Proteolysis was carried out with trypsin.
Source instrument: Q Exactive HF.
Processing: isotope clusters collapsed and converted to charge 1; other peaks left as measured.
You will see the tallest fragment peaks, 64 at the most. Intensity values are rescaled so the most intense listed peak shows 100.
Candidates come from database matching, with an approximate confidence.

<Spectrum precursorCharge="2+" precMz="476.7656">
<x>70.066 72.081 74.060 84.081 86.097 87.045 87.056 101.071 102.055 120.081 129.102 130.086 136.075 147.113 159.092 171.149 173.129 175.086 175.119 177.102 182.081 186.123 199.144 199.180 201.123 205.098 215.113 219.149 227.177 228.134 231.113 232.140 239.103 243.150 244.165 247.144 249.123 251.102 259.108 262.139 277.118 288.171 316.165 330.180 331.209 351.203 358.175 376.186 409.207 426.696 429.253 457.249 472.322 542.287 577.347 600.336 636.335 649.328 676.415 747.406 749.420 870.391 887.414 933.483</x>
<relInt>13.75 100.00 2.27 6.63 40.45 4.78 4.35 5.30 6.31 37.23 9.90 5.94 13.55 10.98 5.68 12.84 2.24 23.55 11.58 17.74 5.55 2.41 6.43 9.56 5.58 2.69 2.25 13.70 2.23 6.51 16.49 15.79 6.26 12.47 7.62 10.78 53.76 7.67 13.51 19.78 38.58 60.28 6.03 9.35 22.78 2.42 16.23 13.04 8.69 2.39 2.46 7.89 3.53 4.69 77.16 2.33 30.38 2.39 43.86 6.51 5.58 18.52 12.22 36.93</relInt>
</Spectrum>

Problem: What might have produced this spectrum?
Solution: EFVVFVGR
Probability: 0.99

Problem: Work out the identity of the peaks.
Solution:
175.12	y1+
232.14	y2+
331.21	y3+
577.35	y5+
676.42	y6+
277.12	b2+
376.19	b3+
215.11	y2-NH3+
259.11	b2-H2O+
358.18	b3-H2O+
457.25	b4-H2O+
102.06	a1+
249.12	a2+
171.15	int(VV-CO)
199.14	int(VV)
219.15	int(FV-CO)
247.14	int(FV)
72.08	imm. V
120.08	imm. F